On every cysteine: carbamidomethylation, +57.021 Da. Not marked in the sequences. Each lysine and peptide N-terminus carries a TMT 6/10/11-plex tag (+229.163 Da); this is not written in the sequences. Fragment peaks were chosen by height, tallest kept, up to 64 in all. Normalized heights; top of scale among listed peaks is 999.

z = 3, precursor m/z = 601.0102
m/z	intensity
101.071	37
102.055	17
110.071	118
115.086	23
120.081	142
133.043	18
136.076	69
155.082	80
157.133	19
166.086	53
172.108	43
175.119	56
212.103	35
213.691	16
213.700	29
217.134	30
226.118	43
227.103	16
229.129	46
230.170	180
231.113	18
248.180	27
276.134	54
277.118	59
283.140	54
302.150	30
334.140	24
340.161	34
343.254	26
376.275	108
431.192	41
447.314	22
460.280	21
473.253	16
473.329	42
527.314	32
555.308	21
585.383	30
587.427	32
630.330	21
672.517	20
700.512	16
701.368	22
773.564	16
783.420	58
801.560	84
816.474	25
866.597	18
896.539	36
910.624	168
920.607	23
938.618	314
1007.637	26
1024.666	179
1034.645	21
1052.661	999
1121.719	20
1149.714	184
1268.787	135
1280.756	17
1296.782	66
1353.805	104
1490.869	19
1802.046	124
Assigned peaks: 166.086 y1, 587.427 b1, 700.512 b2, 801.560 b3, 938.618 b4, 1052.661 b5, 1149.714 b6, 1296.782 b7, 1353.805 b8, 276.134 y2-18, 277.118 y2-17, 334.140 y3-17, 431.192 y4-17, 920.607 b4-18, 1034.645 b5-18, 672.517 a2, 773.564 a3, 910.624 a4, 1024.666 a5, 1121.719 a6, 1268.787 a7, 155.082 int. GP, 212.103 int. NP, 283.140 int. PGQ, 302.150 int. PFG, 340.161 int. GPGQ, 101.071 imm(Q), 110.071 imm(H), 120.081 imm(F), 230.170 cleaved tag
Assignment: KITHNPFGPGQF [very strong]
Modified residues: only the fixed ones | Elemental formula: C79[13C]8H131N19[15N]2O20 | Protein: Galectin-4 (LGALS4, P56470) | Protein positions: 262-273 | Precursor neutral mass: 1800.009 Da | Residues the ladder does not order: P9-Q11

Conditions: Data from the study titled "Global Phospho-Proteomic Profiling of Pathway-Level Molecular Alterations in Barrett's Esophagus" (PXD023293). The sample was taken from Homo sapiens. Sample details: material: esophageal biopsy; multiplexed: Barrett's esophagus, paired adjacent normal and non-Barrett's control biopsies. Protease used: trypsin. Instrument | Q Exactive HF-X. Note that fragments of known charge are reported as if singly charged.